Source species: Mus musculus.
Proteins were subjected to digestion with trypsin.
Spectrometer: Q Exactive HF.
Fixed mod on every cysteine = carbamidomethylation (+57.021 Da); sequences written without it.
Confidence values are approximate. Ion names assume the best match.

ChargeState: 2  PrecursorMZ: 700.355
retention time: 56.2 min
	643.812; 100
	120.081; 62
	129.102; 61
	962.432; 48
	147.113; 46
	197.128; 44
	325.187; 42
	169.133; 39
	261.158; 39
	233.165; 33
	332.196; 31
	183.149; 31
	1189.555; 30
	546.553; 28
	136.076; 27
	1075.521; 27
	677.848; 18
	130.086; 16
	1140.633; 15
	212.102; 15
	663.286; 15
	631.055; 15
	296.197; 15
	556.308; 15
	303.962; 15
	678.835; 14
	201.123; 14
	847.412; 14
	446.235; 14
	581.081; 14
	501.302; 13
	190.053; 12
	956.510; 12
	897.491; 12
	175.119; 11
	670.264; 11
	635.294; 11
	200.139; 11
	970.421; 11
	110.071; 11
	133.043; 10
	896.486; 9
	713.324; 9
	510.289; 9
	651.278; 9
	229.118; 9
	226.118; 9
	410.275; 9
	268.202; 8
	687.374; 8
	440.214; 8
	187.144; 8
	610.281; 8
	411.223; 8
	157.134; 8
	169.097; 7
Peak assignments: 643.812 = y(11)++ | 129.102 = y(1)-H2O | 962.432 = y(8) | 147.113 = y(1) | 325.187 = b(3) | 261.158 = y(2) | 332.196 = y(3) | 183.149 = a(2) | 1189.555 = y(10) | 1075.521 = y(9) | 130.086 = y(1)-NH3 | 212.102 = PN internal | 201.123 = LD-CO internal | 847.412 = y(7) | 446.235 = y(4) | 635.294 = y(11)-NH3++ | 133.043 = immonium C(cam) | 713.324 = b(6) | 229.118 = LD internal | 687.374 = y(6) | 440.214 = PNLD internal
Hits:
1. LPNLDCIQNANK: secure, 99%
PTMs: only the fixed ones | Molecular formula: C58H98N18O20S | Intensity explained: 51% | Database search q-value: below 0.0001 | Protein: E3 ubiquitin-protein ligase UBR5 (Ubr5, Q80TP3) | Species: Mus musculus | Measured neutral mass: 1398.695 Da